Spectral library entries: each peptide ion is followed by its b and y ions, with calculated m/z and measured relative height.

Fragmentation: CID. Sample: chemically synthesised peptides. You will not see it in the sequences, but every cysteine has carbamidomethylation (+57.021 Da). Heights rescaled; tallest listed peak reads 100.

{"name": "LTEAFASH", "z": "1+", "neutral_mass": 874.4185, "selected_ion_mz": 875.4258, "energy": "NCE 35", "peakList": [[314.146,39.99,"y3"],[344.182,5.45,"b3"],[415.219,10.91,"b4"],[461.214,63.62,"y4"],[532.251,100.00,"y5"],[562.287,21.81,"b5"],[633.324,47.27,"b6"],[661.294,60.01,"y6"],[720.356,67.29,"b7"],[762.342,18.18,"y7"]]}

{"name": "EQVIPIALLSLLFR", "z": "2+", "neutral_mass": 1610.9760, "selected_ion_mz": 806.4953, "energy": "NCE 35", "peakList": [[258.108,1.00,"b2"],[322.187,3.00,"y2"],[357.177,7.00,"b3"],[435.271,3.00,"y3"],[470.261,8.00,"b4"],[548.355,3.00,"y4"],[571.868,7.00,"y10^2+"],[628.410,2.00,"y11^2+"],[635.388,8.00,"y5"],[741.974,1.00,"y13^2+"],[748.472,7.00,"y6"],[751.435,1.00,"b7"],[861.556,4.00,"y7"],[864.519,2.00,"b8"],[932.593,6.00,"y8"],[977.603,3.00,"b9"],[1045.677,1.00,"y9"],[1064.635,1.00,"b10"],[1142.730,100.00,"y10"],[1255.814,7.00,"y11"],[1290.803,1.00,"b12"],[1354.882,4.00,"y12"]]}

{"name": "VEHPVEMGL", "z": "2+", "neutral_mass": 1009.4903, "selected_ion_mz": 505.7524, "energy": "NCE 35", "peakList": [[189.123,47.00,"y2"],[229.118,3.00,"b2"],[320.164,36.01,"y3"],[346.174,1.00,"b6^2+"],[366.177,18.99,"b3"],[391.697,3.00,"y7^2+"],[411.694,7.00,"b7^2+"],[440.205,100.00,"b8^2+"],[449.206,32.01,"y4"],[456.218,3.00,"y8^2+"],[463.230,3.00,"b4"],[548.275,1.00,"y5"],[562.298,29.00,"b5"],[645.328,20.00,"y6"],[691.341,68.02,"b6"],[782.387,5.00,"y7"],[822.381,91.99,"b7"],[879.403,58.98,"b8"],[911.429,1.00,"y8"]]}

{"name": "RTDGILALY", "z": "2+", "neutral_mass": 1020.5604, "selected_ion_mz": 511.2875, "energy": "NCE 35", "peakList": [[182.081,20.00,"y1"],[295.165,25.00,"y2"],[328.690,2.00,"b6^2+"],[364.208,42.99,"b7^2+"],[366.202,6.00,"y3"],[420.751,100.00,"b8^2+"],[479.286,10.00,"y4"],[543.289,13.00,"b5"],[656.373,18.01,"b6"],[727.410,85.99,"b7"],[840.494,77.00,"b8"]]}

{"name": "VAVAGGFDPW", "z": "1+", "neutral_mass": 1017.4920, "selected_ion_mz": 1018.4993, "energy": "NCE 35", "peakList": [[302.150,9.00,"y2"],[341.218,3.00,"b4"],[398.240,2.00,"b5"],[417.177,3.00,"y3"],[455.261,4.00,"b6"],[602.330,14.00,"b7"],[621.267,1.00,"y5"],[678.288,15.00,"y6"],[717.357,100.00,"b8"],[749.325,13.00,"y7"],[814.409,2.00,"b9"],[848.394,6.00,"y8"]]}